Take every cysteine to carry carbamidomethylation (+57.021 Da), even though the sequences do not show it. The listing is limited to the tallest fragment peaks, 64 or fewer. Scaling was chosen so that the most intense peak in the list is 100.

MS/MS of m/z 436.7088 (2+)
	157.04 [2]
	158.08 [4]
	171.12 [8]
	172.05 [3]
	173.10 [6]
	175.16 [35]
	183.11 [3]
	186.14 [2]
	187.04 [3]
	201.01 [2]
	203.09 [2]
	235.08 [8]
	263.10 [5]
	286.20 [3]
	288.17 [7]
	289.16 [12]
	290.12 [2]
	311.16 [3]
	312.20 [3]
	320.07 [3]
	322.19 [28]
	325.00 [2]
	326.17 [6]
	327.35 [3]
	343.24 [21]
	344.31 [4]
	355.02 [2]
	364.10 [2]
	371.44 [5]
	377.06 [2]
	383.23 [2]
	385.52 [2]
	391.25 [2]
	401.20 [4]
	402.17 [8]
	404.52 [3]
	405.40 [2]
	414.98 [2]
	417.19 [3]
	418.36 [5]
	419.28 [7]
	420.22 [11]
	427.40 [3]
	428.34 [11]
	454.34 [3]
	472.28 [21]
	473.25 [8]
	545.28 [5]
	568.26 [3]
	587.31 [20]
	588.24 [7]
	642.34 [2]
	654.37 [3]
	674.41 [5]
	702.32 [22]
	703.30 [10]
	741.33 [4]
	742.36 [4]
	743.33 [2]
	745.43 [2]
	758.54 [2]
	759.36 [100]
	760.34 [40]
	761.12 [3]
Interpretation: IGDDEPAR
Estimated confidence: confident
Modifications: none; Monoisotopic mass: 871.4036 Da; Precursor mass error: -0.6 ppm; Explained intensity: 61%; Bonds covered: 6 of 7; Observed mass: 871.403 Da
Ions assigned:
175.16: y1+
343.24: y3+
472.28: y4+
587.31: y5+
702.32: y6+
759.36: y7+
171.12: b2+
286.20: b3+
401.20: b4+
158.08: y1-NH3+
326.17: y3-NH3+
454.34: y4-H2O+
741.33: y7-H2O+
383.23: b4-H2O+
473.25: y4+ isotope
588.24: y5+ isotope
703.30: y6+ isotope
760.34: y7+ isotope

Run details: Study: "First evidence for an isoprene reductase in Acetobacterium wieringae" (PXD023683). Recorded for this sample: organism: enrichment culture (Acetobacterium wieringae and Comamonas sp.); material: cells; medium: H2/bicarbonate minimal medium; treatment: isoprene; time: 10 days. enzyme=trypsin. Instrument: Orbitrap Fusion Lumos (fragmentation by HCD). Expect fragment mass errors of up to 0.5 m/z.